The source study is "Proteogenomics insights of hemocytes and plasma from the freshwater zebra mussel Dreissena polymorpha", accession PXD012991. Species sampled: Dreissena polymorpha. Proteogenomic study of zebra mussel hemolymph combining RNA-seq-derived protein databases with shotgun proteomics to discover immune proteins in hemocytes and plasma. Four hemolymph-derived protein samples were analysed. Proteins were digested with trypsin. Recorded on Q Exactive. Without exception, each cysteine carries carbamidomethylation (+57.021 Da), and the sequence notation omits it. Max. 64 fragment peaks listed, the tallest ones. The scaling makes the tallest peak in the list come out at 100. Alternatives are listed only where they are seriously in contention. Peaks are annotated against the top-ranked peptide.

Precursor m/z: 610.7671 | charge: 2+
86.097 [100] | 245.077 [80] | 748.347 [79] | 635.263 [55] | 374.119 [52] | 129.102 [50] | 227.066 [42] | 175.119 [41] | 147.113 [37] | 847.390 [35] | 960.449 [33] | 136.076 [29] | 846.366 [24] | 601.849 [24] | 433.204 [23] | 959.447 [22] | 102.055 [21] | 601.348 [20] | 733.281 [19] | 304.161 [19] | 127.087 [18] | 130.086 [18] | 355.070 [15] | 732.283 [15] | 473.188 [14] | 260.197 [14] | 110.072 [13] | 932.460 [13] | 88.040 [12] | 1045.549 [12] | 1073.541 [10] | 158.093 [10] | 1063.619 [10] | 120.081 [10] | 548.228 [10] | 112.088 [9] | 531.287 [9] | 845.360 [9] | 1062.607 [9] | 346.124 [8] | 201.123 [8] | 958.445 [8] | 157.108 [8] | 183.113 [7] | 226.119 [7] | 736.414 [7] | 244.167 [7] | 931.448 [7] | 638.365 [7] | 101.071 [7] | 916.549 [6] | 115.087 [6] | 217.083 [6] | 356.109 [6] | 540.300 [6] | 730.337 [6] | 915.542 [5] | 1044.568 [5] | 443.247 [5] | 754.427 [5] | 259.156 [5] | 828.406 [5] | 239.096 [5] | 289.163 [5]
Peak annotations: 175.119 -> y1 +R, 304.161 -> y2 +E, 433.204 -> y3 +E, 548.228 -> y4 +D, 635.263 -> y5 +S, 748.347 -> y6 +I, 245.077 -> b2 +[Acetyl]-SD, 374.119 -> b3 +E, 473.188 -> b4 +V, 157.108 -> y1-H2O, 158.093 -> y1-NH3, 730.337 -> y6-H2O, 958.445 -> y8-H2O, 227.066 -> b2-H2O, 356.109 -> b3-H2O, 102.055 -> a1, 217.083 -> a2, 346.124 -> a3, 183.113 -> IS-H2O internal, 201.123 -> IS internal, 86.097 -> imm L/I, 88.040 -> imm D, 112.088 -> imm R-NH3
What it could be:
1. [Acetyl]-SDEVISDEER | 0.99
Mods: acetylation on the N-terminus | Formula: C48H77N13O24 | Calculated mass: 1219.5204 Da | Error: -0.6 ppm | Protein: F-actin-capping protein subunit alpha (DPMN_121042, A0A9D4GM09) | Species: Dreissena polymorpha | Order not shown by the fragments: S1-D2